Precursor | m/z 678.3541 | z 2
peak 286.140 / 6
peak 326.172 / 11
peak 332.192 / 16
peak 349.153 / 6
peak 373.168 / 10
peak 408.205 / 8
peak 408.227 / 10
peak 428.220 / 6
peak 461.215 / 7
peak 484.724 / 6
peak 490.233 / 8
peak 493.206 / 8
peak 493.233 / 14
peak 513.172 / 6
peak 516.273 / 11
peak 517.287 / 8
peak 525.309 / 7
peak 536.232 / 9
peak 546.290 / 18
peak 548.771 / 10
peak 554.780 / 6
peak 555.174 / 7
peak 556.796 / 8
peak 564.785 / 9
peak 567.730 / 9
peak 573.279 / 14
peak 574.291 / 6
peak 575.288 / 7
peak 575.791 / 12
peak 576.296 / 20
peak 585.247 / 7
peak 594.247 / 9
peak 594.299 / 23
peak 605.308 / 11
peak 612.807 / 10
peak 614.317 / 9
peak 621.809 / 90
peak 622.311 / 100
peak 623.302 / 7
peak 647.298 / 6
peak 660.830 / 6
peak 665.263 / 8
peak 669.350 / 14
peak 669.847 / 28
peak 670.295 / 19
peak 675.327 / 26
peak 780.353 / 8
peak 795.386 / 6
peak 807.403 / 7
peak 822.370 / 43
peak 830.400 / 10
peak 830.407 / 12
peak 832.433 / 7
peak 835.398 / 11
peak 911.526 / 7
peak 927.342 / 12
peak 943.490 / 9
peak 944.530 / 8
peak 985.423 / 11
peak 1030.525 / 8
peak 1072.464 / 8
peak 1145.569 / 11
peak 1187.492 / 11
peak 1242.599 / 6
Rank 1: LPN(+0.98)SLGDHIFNK (prob. 0.99)
Mods: deamidation on N3 | Elemental formula: C61H94N16O19 | Theoretical neutral mass: 1354.6881 Da | Mass error: +4.1 ppm | Bonds covered: 8 of 11 | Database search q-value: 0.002 | Order not shown by the fragments: G6-H8, F10-N11
Peak assignments: 286.14 = internal LGD; 326.17 = b3; 408.23 = y3; 573.28 = y10++; 585.25 = internal PN(+0.98)SLGD; 605.31 = b11++; 612.81 = y11-H2O++; 621.81 = y11++; 622.31 = y11++ 13C; 669.35 = p-H2O++; 669.85 = p-NH3++; 807.40 = a8; 830.41 = y7; 835.40 = b8; 943.49 = y8; 1030.53 = y9; 1145.57 = y10; 1242.60 = y11

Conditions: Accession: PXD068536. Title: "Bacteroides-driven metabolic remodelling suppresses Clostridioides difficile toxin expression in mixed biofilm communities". The sample originates from Phocaeicola dorei CL02T00C15. Sample details: strain: CL02T00C15; medium: SAB+ broth. Proteolysis: trypsin. The mass spectrometer used for acquisition was timsTOF Pro.